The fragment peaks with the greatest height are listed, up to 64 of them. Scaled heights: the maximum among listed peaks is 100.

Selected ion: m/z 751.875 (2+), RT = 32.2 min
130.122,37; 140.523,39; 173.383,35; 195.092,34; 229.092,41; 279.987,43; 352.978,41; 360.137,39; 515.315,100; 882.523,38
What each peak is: 515.315 is y5, 229.092 is b2 +NN, 360.137 is b3 +M
Top hit: NNMASWNAVPASIK (prob. 60%)
Observed mass: 1501.735 Da

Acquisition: The digest was prepared with trypsin. Spectrometer: Q Exactive HF.